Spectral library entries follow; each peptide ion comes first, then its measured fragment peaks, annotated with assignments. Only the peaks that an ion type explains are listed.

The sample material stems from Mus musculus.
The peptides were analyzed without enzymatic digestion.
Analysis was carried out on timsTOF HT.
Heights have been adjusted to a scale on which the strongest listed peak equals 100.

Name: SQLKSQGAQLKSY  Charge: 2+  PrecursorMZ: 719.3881
216.097  52 b2
242.186  22 internal LK
251.100  13 y2-H2O
329.182  40 b3
380.176  8 y3-NH3
397.211  95 y3
457.276  35 b4
510.293  38 y4
512.784  9 b10-NH3 2+
521.291  8 b10 2+
544.313  13 b5
555.300  28 y10 2+
585.333  23 b11 2+
602.838  8 y11-H2O 2+
619.852  12 b12-H2O 2+
628.853  100 b12 2+
638.349  13 y5
672.364  14 b6
710.378  16 p-H2O 2+
710.865  16 p-NH3 2+
766.418  23 y7
800.425  47 b8
928.478  51 b9
981.490  20 y9
1041.563  23 b10
1109.597  9 y10
Chance of being right: 99%

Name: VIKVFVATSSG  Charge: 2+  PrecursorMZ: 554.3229
250.104  60 y3
341.254  32 b3
346.212  62 internal VFV
351.153  19 y4
417.249  17 internal VFVA
422.196  19 y5
440.321  27 b4
488.322  23 internal IKVF
587.393  83 b5
686.458  86 b6
757.496  100 b7
840.533  39 b8-H2O
895.489  47 y9
927.575  22 b9-H2O
Chance of being right: 99%